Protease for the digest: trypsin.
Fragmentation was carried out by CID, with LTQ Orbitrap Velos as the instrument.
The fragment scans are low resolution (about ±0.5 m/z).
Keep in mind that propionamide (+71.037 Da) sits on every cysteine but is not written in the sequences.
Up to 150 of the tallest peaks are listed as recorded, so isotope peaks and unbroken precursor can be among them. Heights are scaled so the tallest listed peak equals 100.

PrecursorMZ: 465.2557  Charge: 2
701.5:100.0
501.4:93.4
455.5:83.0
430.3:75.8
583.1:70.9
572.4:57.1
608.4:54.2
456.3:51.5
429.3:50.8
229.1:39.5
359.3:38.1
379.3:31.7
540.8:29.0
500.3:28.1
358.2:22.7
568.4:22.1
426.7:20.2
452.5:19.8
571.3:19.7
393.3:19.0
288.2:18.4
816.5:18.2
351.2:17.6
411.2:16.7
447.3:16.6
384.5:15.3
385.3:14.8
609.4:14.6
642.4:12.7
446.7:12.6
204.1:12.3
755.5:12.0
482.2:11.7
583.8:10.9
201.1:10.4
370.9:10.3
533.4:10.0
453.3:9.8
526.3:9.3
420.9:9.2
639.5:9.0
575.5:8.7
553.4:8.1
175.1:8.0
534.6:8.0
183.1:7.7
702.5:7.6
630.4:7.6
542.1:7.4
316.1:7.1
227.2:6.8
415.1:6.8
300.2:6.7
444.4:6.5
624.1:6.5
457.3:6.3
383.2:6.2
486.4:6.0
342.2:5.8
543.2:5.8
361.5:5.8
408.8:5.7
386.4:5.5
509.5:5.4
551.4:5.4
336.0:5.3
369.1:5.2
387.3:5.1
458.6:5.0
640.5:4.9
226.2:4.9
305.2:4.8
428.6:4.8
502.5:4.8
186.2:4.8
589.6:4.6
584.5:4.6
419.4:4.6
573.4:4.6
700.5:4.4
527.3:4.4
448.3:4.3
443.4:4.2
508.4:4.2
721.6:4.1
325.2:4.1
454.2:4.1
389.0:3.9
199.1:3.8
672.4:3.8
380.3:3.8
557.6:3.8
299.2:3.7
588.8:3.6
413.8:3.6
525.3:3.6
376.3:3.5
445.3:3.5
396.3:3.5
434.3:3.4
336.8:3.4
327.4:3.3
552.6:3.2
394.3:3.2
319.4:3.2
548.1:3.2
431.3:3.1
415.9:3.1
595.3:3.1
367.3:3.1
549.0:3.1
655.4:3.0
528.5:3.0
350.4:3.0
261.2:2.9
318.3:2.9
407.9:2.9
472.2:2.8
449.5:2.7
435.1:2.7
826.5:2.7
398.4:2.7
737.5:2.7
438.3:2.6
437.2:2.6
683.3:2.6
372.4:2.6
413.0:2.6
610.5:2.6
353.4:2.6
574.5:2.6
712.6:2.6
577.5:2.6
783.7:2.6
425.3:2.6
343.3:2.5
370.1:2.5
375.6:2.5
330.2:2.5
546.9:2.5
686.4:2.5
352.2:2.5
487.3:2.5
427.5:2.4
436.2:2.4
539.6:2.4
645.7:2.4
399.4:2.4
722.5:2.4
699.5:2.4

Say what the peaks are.
701.5 (y7); 501.4 (y5); 430.3 (y4); 572.4 (y6); 429.3 (b4); 229.1 (b2); 359.3 (y3); 500.3 (b5); 358.2 (b3); 571.3 (b6); 288.2 (y2); 816.5 (y8); 351.2 (y7++); 411.2 (b4-H2O); 642.4 (b7); 755.5 (b8); 482.2 (b5-H2O); 201.1 (a2); 553.4 (b6-H2O); 175.1 (y1); 702.5 (y7 isotope); 502.5 (y5 isotope); 573.4 (y6 isotope); 431.3 (y4 isotope); 737.5 (b8-H2O); 330.2 (a3)

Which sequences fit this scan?
#1 LDEAAAAIR (confidence 0.99)

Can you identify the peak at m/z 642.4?
The ion b7 accounts for m/z 642.4: the first 7 residues (LDEAAAA), charge 1+.

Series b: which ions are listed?
b2, b3, b4, b5, b6, b7 and b8.